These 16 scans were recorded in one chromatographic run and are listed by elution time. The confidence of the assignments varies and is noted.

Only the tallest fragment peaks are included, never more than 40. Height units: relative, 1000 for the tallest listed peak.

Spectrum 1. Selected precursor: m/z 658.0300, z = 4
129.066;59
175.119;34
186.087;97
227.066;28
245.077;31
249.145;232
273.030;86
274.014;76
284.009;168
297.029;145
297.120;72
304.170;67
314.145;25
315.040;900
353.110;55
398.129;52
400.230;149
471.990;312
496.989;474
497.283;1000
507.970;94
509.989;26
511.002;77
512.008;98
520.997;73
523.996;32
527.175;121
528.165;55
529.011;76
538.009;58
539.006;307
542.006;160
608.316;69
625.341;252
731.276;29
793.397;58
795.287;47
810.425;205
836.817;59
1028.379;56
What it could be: {"EDGNEEDKENQGDETQGQQPPQR with an M+1 precursor": "50%", "EDGNEEDKEN(deam)QGDETQGQQPPQR": "15%", "EDGNEEDKENQ(deam)GDETQGQQPPQR": "10%", "EDGNEEDKENQGDETQ(deam)GQQPPQR": "10%"}
From protein: Y-box-binding protein 1 (YBX1, P67809)
Protein positions: 257-279
Species: Homo sapiens
Measured neutral mass: 2628.091 Da (M+1 peak)
Annotation under the best match: [(175.12, "y1"), (186.09, "int QG"), (227.07, "b2-H2O"), (245.08, "b2"), (249.15, "y4 2+"), (314.15, "int QGQ"), (398.13, "b4-H2O"), (400.23, "y3"), (497.28, "y4"), (527.18, "b5-H2O"), (608.32, "y5-NH3"), (625.34, "y5"), (793.40, "y7-NH3"), (810.43, "y7"), (836.82, "b15-H2O 2+"), (1028.38, "b9-H2O")]

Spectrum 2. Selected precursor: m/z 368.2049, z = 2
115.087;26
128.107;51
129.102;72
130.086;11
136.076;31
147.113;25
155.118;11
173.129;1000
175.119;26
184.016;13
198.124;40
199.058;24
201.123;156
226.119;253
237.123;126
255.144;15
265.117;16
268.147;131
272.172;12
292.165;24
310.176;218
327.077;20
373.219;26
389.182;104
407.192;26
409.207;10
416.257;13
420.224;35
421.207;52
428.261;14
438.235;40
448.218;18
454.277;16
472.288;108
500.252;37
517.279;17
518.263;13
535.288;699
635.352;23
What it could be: {"TVPQYK": "95%"}
Modified residues: none
From protein: Polyadenylate-binding protein 1 (PABPC1, P11940)
Protein positions: 507-512
Species: Homo sapiens
Measured neutral mass: 734.395 Da
Annotation: [(129.10, "y1-H2O"), (130.09, "y1-NH3"), (136.08, "immonium Y"), (147.11, "y1"), (173.13, "a2"), (198.12, "int PQ-CO"), (201.12, "b2"), (226.12, "int PQ"), (268.15, "y4 2+"), (292.17, "y2-H2O"), (310.18, "y2"), (389.18, "int PQY"), (409.21, "b4-NH3"), (420.22, "y3-H2O"), (421.21, "y3-NH3"), (438.24, "y3"), (517.28, "y4-H2O"), (518.26, "y4-NH3"), (535.29, "y4")]

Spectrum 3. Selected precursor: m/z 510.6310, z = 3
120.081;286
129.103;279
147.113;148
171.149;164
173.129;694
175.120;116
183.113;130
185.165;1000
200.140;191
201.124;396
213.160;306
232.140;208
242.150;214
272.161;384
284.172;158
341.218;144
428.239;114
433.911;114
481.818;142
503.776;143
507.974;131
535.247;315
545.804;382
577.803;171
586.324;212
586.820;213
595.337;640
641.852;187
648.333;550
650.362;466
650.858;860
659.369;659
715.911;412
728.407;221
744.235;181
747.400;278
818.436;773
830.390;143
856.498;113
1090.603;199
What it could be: {"VLQVSFKTSKQHK": "45%", "VLQVSFKTNKTHK": "45%"}
Measured neutral mass: 1528.871 Da
Annotation under the best match: [(120.08, "immonium F"), (129.10, "y1-H2O"), (147.11, "y1"), (185.17, "a2"), (213.16, "b2"), (242.15, "int LQ"), (284.17, "y2"), (341.22, "b3"), (545.80, "y9 2+"), (586.82, "y10-NH3 2+"), (595.34, "y10 2+"), (650.36, "y11-H2O 2+"), (650.86, "y11-NH3 2+"), (659.37, "y11 2+"), (715.91, "y12 2+"), (728.41, "y6"), (856.50, "y7"), (1090.60, "y9")]

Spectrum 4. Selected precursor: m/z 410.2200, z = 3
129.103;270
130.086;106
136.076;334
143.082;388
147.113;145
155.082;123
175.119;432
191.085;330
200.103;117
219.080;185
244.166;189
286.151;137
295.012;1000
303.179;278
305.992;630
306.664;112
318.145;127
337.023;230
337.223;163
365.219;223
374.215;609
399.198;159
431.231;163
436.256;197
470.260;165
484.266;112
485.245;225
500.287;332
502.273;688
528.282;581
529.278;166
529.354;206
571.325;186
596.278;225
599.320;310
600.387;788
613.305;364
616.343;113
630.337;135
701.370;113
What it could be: {"YPGPLAQQAQR": "99%"}
Modified residues: none
From protein: ELAV-like protein 2 (ELAVL2, Q12926)
Protein positions: 226-236
Species: Homo sapiens
Measured neutral mass: 1227.638 Da
Annotation: [(136.08, "immonium Y"), (175.12, "y1"), (286.15, "y2-NH3"), (303.18, "y2"), (318.15, "b3"), (365.22, "int PGPL"), (374.22, "y3"), (399.20, "int AQQA"), (436.26, "int PGPLA"), (484.27, "y4-H2O"), (485.25, "y4-NH3"), (500.29, "a5"), (502.27, "y4"), (528.28, "b5"), (571.33, "a6"), (599.32, "b6"), (613.31, "y5-NH3"), (630.34, "y5"), (701.37, "y6")]

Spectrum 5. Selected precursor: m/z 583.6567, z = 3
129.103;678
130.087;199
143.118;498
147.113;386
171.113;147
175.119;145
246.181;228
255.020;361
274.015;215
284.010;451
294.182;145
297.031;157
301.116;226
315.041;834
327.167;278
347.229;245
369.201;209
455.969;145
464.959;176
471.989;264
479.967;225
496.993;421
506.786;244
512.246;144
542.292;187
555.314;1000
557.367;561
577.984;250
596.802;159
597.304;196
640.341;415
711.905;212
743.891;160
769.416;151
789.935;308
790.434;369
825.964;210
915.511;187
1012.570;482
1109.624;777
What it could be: {"(ac)-GLNGQKPPGATEPITVK": "99%"}
Modified residues: acetylation on the N-terminus
From protein: ELAV-like protein 2 (ELAVL2, Q12926)
Protein positions: 185-201
Species: Homo sapiens
Measured neutral mass: 1747.948 Da
Annotation: [(129.10, "y1-H2O"), (130.09, "y1-NH3"), (147.11, "y1"), (246.18, "y2"), (327.17, "b3"), (347.23, "y3"), (369.20, "b7 2+"), (506.79, "y10 2+"), (512.25, "b5"), (555.31, "y11 2+"), (557.37, "y5"), (577.98, "p-NH3 3+"), (596.80, "b12 2+"), (597.30, "b12 2+ iso1"), (640.34, "b6"), (711.91, "y14 2+"), (915.51, "y9"), (1012.57, "y10"), (1109.62, "y11")]

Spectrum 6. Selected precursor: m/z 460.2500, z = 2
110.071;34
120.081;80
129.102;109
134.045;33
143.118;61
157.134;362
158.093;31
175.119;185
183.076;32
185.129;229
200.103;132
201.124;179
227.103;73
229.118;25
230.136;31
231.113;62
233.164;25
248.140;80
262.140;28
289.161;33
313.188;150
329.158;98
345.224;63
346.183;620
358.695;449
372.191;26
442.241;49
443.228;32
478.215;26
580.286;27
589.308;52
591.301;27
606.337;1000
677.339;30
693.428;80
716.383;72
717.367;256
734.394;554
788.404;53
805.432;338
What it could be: {"LAQFIGNR with an M+1 precursor": "90%"}
Modified residues: none
From protein: Nucleolar protein 56 (NOP56, O00567)
Protein positions: 213-220
Species: Homo sapiens
Measured neutral mass: 918.485 Da (M+1 peak)
Annotation: [(120.08, "immonium F"), (157.13, "a2"), (158.09, "y1-NH3"), (175.12, "y1"), (185.13, "b2"), (200.10, "int AQ"), (230.14, "y4 2+"), (289.16, "y2"), (313.19, "b3"), (329.16, "y3-NH3"), (346.18, "y3"), (442.24, "b4-H2O"), (443.23, "b4-NH3"), (589.31, "y5-NH3"), (606.34, "y5"), (717.37, "y6-NH3"), (734.39, "y6"), (788.40, "y7-NH3"), (805.43, "y7")]

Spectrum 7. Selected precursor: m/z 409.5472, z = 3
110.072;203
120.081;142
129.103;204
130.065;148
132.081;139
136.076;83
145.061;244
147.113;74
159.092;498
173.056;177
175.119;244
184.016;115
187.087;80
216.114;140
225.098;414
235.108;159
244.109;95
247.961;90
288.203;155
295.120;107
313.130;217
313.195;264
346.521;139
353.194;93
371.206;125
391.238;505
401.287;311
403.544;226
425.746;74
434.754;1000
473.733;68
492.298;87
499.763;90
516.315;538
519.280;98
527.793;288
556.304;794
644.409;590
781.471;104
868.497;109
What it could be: {"N(deam)GWSHKDLLR": "99%"}
Modified residues: deamidation on N1
From protein: RNA-binding protein RO60 (RO60, P10155)
Protein positions: 175-184
Species: Homo sapiens
Measured neutral mass: 1225.620 Da
Annotation: [(110.07, "immonium H"), (145.06, "a2"), (159.09, "immonium W"), (173.06, "b2"), (175.12, "y1"), (216.11, "int GW-CO"), (225.10, "int SH"), (244.11, "int GW"), (288.20, "y2"), (353.19, "int SHK"), (371.21, "y9 3+"), (391.24, "y6 2+"), (401.29, "y3"), (403.54, "p-H2O 3+"), (425.75, "y7-H2O 2+"), (434.75, "y7 2+"), (516.32, "y4"), (519.28, "y8-NH3 2+"), (527.79, "y8 2+"), (556.30, "y9 2+"), (644.41, "y5"), (781.47, "y6"), (868.50, "y7")]

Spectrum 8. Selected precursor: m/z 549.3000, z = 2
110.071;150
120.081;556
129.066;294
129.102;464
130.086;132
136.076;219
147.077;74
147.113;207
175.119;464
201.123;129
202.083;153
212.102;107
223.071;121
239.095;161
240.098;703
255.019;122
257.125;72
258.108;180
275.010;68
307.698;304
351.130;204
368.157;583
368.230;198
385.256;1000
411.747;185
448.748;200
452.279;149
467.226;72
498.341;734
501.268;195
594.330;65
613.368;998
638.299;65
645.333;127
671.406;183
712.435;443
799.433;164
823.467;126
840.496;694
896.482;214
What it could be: {"Q(deam)QQVDIPLR": "85%", "QQ(deam)QVDIPLR": "10%"}
Modified residues: deamidation on Q1
From protein: Insulin-like growth factor 2 mRNA-binding protein 1 (IGF2BP1, Q9NZI8)
Protein positions: 191-199
Species: Homo sapiens
Measured neutral mass: 1096.585 Da
Annotation under the best match: [(175.12, "y1"), (240.10, "b2-H2O"), (257.13, "int QQ"), (258.11, "b2"), (368.16, "b3-H2O"), (368.23, "y3-NH3"), (385.26, "y3"), (411.75, "y7-H2O 2+"), (467.23, "b4-H2O"), (498.34, "y4"), (613.37, "y5"), (712.44, "y6"), (823.47, "y7-NH3"), (840.50, "y7")]

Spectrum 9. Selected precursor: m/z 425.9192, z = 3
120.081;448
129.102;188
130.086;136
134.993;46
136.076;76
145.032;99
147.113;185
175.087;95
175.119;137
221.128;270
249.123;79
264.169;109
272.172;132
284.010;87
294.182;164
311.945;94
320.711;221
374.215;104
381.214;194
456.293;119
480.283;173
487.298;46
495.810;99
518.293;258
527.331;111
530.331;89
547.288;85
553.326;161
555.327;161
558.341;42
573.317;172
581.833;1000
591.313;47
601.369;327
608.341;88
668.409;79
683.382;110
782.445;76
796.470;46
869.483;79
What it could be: {"LGERVLQVSFK": "99%"}
Modified residues: none
From protein: ELAV-like protein 3 (ELAVL3, Q14576)
Protein positions: 350-360
Species: Homo sapiens
Measured neutral mass: 1274.736 Da
Annotation: [(120.08, "immonium F"), (129.10, "y1-H2O"), (130.09, "y1-NH3"), (147.11, "y1"), (294.18, "y2"), (381.21, "y3"), (480.28, "y4"), (527.33, "a5"), (553.33, "y9 2+"), (555.33, "b5"), (573.32, "y10-NH3 2+"), (581.83, "y10 2+"), (591.31, "y5-NH3"), (608.34, "y5"), (668.41, "b6"), (796.47, "b7")]

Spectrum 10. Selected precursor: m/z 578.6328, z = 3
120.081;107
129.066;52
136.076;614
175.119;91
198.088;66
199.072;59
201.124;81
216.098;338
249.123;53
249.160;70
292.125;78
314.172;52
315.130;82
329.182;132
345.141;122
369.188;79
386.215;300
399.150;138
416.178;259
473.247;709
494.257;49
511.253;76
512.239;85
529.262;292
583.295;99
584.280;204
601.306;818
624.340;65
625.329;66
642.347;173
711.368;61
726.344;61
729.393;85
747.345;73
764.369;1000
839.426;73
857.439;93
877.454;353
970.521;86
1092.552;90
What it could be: {"TNQ(deam)AILSQLYQSPNR": "95%"}
Modified residues: deamidation on Q3
From protein: ELAV-like protein 2 (ELAVL2, Q12926)
Protein positions: 210-224
Species: Homo sapiens
Measured neutral mass: 1732.877 Da
Annotation: [(136.08, "immonium Y"), (175.12, "y1"), (198.09, "b2-H2O"), (199.07, "b2-NH3"), (201.12, "int LS"), (216.10, "b2"), (314.17, "int Q(deam)AI"), (315.13, "int NQ(deam)A"), (329.18, "int LSQ"), (345.14, "b3"), (369.19, "y3-NH3"), (386.22, "y3"), (399.15, "b4-NH3"), (416.18, "b4"), (473.25, "y4"), (494.26, "y8-H2O 2+"), (511.25, "b5-H2O"), (512.24, "b5-NH3"), (529.26, "b5"), (583.30, "y5-H2O"), (584.28, "y5-NH3"), (601.31, "y5"), (624.34, "b6-H2O"), (642.35, "b6"), (711.37, "b7-H2O"), (747.35, "y6-NH3"), (764.37, "y6"), (839.43, "b8-H2O"), (857.44, "b8"), (877.45, "y7"), (970.52, "b9"), (1092.55, "y9")]

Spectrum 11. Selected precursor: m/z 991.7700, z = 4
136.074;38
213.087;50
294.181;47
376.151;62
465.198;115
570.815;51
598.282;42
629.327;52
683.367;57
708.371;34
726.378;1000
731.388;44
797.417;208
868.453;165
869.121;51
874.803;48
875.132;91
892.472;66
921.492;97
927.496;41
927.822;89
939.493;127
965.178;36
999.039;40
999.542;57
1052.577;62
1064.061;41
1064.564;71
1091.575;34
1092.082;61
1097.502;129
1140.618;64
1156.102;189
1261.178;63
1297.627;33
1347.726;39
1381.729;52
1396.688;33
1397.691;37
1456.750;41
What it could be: {"SPHPAIQPLQAPQPAVHVQGQEPLTASMLAAAPPQEQK with an M+1 precursor": "90%"}
Modified residues: none
From protein: Polyadenylate-binding protein 4 (PABPC4, Q13310)
Protein positions: 531-568
Species: Homo sapiens
Measured neutral mass: 3963.051 Da (M+1 peak)
Annotation: [(570.82, "b11 2+"), (629.33, "y5"), (683.37, "b13 2+"), (708.37, "y6-H2O"), (726.38, "y6"), (731.39, "b7"), (797.42, "y7"), (868.45, "y8"), (874.80, "b25 3+"), (875.13, "b25 3+ iso1"), (921.49, "y9-H2O"), (927.50, "b27 3+"), (939.49, "y9"), (999.04, "b19 2+"), (999.54, "b19 2+ iso1"), (1052.58, "y10"), (1091.58, "b21 2+"), (1092.08, "b21 2+ iso1"), (1140.62, "b11"), (1156.10, "b22 2+"), (1261.18, "b24 2+"), (1347.73, "b13-H2O"), (1381.73, "b27-H2O 2+")]

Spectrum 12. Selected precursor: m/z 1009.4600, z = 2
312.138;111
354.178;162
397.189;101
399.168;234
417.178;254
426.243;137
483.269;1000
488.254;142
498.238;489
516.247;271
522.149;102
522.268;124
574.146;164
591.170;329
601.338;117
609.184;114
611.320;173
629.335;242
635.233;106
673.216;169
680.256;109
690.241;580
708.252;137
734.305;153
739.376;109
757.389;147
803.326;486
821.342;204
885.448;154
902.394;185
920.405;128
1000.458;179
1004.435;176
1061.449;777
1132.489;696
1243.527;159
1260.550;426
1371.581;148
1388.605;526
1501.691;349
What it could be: {"TPMSVLQQAGGSMMDGPGPR with an M+1 precursor": "90%"}
Modified residues: none
From protein: Serine/arginine repetitive matrix protein 2 (SRRM2, Q9UQ35)
Protein positions: 2144-2163
Species: Homo sapiens
Measured neutral mass: 2016.905 Da (M+1 peak)
Annotation: [(312.14, "b3-H2O"), (399.17, "b4-H2O"), (417.18, "b4"), (426.24, "y4"), (483.27, "y5"), (488.25, "a5"), (498.24, "b5-H2O"), (516.25, "b5"), (601.34, "a6"), (611.32, "b6-H2O"), (629.34, "b6"), (739.38, "b7-H2O"), (757.39, "b7"), (885.45, "b8"), (1000.46, "p-NH3 2+"), (1004.44, "y10"), (1061.45, "y11"), (1132.49, "y12"), (1243.53, "y13-NH3"), (1260.55, "y13"), (1371.58, "y14-NH3"), (1388.61, "y14"), (1501.69, "y15")]

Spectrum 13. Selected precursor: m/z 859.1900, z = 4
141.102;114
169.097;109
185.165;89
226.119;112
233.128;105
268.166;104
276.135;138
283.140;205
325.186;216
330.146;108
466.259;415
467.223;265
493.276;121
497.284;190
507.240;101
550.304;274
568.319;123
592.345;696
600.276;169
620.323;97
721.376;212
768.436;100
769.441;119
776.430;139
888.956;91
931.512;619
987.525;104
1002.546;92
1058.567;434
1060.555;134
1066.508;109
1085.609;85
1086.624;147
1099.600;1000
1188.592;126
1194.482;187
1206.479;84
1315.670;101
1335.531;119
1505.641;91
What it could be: {"PVAPQVPSPGGAPGQGPYPYSLSEPAPLTLDTSGK with an M+1 precursor": "90%"}
Modified residues: none
Measured neutral mass: 3432.731 Da (M+1 peak)
Annotation: [(141.10, "int AP-CO"), (169.10, "int AP"), (226.12, "int PQ"), (268.17, "b3"), (283.14, "int PGQ"), (325.19, "int PQV"), (466.26, "y9 2+"), (467.22, "int PSPGGA"), (493.28, "b5"), (507.24, "y5"), (550.30, "y11 2+"), (592.35, "b6"), (600.28, "int PGQGPY"), (620.32, "y6"), (721.38, "y7"), (776.43, "b8"), (931.51, "y9"), (987.53, "b11"), (1002.55, "y10"), (1058.57, "b12"), (1099.60, "y11"), (1315.67, "y13")]

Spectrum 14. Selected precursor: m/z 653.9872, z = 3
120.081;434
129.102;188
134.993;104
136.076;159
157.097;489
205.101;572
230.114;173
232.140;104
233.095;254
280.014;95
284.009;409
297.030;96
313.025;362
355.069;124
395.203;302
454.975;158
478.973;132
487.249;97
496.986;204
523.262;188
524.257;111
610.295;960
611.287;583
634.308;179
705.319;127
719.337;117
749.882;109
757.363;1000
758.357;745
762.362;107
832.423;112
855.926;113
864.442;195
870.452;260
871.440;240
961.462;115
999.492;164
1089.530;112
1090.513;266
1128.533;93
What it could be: {"TMTQKELEQ(deam)LFSQYGR": "99%"}
Modified residues: deamidation on Q9
Measured neutral mass: 1958.940 Da
Annotation: [(120.08, "immonium F"), (136.08, "immonium Y"), (205.10, "a2"), (230.11, "int TQ"), (232.14, "y2"), (233.10, "b2"), (395.20, "y3"), (487.25, "int TQKE"), (523.26, "y4"), (610.30, "y5"), (719.34, "b6"), (749.88, "y12 2+"), (757.36, "y6"), (832.42, "b7"), (855.93, "y14-NH3 2+"), (864.44, "y14 2+"), (870.45, "y7"), (961.46, "b8"), (999.49, "y8"), (1090.51, "b9"), (1128.53, "y9")]

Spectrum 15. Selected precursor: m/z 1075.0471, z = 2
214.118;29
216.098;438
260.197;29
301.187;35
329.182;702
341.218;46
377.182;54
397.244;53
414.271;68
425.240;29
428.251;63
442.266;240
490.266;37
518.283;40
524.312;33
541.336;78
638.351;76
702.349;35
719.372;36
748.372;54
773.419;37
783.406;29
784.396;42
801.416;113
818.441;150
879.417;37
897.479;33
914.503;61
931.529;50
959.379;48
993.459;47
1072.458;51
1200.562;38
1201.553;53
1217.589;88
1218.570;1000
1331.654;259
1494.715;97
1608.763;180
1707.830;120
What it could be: {"TNLIVNYLPQNMTQ(deam)EELK": "99%"}
Modified residues: deamidation on Q14
From protein: ELAV-like protein 2 (ELAVL2, Q12926)
Protein positions: 39-56
Species: Homo sapiens
Measured neutral mass: 2148.080 Da
Annotation: [(214.12, "int VN"), (216.10, "b2"), (260.20, "y2"), (301.19, "a3"), (329.18, "b3"), (341.22, "int NLI"), (377.18, "int VNY"), (414.27, "a4"), (425.24, "b4-NH3"), (442.27, "b4"), (490.27, "int IVNY"), (518.28, "y4"), (524.31, "b5-NH3"), (541.34, "b5"), (638.35, "b6-NH3"), (748.37, "y6"), (801.42, "b7-NH3"), (818.44, "b7"), (879.42, "y7"), (914.50, "b8-NH3"), (931.53, "b8"), (993.46, "y8"), (1200.56, "y10-H2O"), (1201.55, "y10-NH3"), (1218.57, "y10"), (1331.65, "y11"), (1494.72, "y12"), (1608.76, "y13"), (1707.83, "y14")]

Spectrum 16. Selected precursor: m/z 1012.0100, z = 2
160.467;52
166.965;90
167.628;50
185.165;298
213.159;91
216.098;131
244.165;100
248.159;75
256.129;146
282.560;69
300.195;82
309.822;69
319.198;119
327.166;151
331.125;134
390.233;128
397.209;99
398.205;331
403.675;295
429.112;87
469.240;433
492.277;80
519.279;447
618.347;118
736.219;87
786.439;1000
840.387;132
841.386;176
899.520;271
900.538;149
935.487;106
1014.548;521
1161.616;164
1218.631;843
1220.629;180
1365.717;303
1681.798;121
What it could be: {"LVSQDNFGFDLPAVEAATK with an M+1 precursor": "80%", "LVSQDN(deam)FGFDLPAVEAATK": "5%", "other": "15%"}
From protein: Spectrin beta chain, non-erythrocytic 1 (SPTBN1, Q01082)
Protein positions: 444-462
Species: Homo sapiens
Measured neutral mass: 2022.005 Da (M+1 peak)
Annotation under the best match: [(185.17, "a2"), (213.16, "b2"), (216.10, "int SQ"), (248.16, "y2"), (300.20, "b3"), (319.20, "y3"), (331.13, "int SQD"), (390.23, "y4"), (397.21, "int DLPA"), (519.28, "y5"), (618.35, "y6"), (786.44, "y8"), (899.52, "y9"), (1014.55, "y10"), (1161.62, "y11"), (1218.63, "y12"), (1365.72, "y13")]

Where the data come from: The sample was sourced from Homo sapiens. enzyme=trypsin. Note that fragmentation was by HCD.